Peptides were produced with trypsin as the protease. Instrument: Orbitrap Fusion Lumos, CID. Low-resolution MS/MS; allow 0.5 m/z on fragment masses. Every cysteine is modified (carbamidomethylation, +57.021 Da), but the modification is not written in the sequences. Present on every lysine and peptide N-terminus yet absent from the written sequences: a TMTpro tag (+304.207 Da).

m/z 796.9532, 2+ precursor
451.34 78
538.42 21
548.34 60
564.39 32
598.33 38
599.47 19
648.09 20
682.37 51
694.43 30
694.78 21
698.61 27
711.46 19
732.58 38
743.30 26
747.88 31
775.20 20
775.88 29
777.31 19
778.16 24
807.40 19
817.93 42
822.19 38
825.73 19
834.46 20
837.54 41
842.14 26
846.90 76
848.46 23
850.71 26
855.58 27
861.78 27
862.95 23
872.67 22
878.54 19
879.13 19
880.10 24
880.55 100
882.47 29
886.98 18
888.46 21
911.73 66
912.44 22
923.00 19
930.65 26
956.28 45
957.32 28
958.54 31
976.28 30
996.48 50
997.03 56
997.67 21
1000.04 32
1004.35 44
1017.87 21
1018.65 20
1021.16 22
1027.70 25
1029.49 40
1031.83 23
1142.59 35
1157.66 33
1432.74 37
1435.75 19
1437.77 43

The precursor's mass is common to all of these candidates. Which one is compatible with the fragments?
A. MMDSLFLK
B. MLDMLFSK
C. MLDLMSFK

Final answer: A, MMDSLFLK. Looking at matched b and y ions, we get 9 for A, 4 for B and 5 for C.

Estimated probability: 95%
Peak labels: [(451.34, "y1"), (564.39, "y2"), (682.37, "b3"), (694.43, "y3-NH3"), (711.46, "y3"), (882.47, "b5"), (911.73, "y5"), (1029.49, "b6"), (1142.59, "b7"), (1157.66, "y7")]